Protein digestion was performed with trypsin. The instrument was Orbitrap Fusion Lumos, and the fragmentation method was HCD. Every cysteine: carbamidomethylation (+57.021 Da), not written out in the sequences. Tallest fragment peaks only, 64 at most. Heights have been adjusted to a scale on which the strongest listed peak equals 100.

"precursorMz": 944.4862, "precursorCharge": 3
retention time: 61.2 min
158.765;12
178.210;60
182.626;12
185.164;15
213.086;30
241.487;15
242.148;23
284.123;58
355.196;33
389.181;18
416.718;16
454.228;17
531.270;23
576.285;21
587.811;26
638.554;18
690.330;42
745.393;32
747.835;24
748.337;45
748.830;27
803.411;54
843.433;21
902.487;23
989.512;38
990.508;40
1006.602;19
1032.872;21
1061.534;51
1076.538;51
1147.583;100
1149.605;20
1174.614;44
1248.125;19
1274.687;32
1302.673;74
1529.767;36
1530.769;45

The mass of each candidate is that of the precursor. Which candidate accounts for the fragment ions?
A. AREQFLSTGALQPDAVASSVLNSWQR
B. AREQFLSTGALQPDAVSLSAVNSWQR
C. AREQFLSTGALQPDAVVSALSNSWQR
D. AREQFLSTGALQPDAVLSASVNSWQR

A (AREQFLSTGALQPDAVASSVLNSWQR). Count the b and y ions that match: 15 for A, 12 for B, 13 for C and 12 for D.

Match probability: 0.99
Identified fragments: 213.086 internal PD, 242.148 internal LQ, 284.123 internal PDA, 416.718 b7++, 454.228 internal LQPD, 531.270 b10++, 576.285 y4, 587.811 b11++, 690.330 y5, 745.393 b6, 803.411 y6, 902.487 y7, 989.512 y8, 990.508 y8 isotope, 1061.534 b10, 1076.538 y9, 1147.583 y10, 1174.614 b11, 1274.687 a12, 1302.673 b12, 1529.767 y14, 1530.769 y14 isotope